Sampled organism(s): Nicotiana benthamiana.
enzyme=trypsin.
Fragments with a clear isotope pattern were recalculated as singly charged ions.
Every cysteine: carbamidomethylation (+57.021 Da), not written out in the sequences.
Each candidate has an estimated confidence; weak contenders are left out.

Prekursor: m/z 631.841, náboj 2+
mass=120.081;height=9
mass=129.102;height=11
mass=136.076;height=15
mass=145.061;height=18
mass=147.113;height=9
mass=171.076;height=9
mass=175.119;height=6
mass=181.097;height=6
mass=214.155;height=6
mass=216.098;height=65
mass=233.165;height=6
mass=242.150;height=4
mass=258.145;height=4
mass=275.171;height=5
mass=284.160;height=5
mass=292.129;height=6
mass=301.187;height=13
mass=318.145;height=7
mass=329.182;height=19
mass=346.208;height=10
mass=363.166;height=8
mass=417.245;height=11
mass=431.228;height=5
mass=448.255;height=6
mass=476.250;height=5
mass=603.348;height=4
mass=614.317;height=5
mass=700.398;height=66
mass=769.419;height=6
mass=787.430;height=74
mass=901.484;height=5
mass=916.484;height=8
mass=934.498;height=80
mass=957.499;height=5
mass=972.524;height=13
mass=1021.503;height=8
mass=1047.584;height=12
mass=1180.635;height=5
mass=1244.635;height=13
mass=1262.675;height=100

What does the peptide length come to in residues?
13 residues.

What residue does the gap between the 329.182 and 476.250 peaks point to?
Measured gap 147.068 versus residue mass 147.068: a match to phenylalanine (F).

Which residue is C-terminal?
K = lysine.

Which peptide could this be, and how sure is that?
SGALFSPSVAAQK
Estimated confidence: 99%

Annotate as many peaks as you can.
120.081 is immonium F | 129.102 is y1-H2O | 145.061 is b2 | 147.113 is y1 | 216.098 is b3 | 242.150 is internal GAL | 258.145 is y2-NH3 | 275.171 is y2 | 284.160 is internal PSV | 301.187 is a4 | 329.182 is b4 | 346.208 is y3 | 417.245 is y4 | 448.255 is a5 | 476.250 is b5 | 603.348 is y6 | 700.398 is y7 | 769.419 is y8-H2O | 787.430 is y8 | 916.484 is y9-H2O | 934.498 is y9 | 1047.584 is y10 | 1262.675 is prec

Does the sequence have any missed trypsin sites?
No site was missed.

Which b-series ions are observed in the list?
b2, b3, b4 and b5.

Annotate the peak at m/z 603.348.
m/z 603.348 corresponds to y6, i.e. the last 6 residues (SVAAQK), charge 1+.

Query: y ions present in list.
y1, y2, y3, y4, y6, y7, y8, y9 and y10.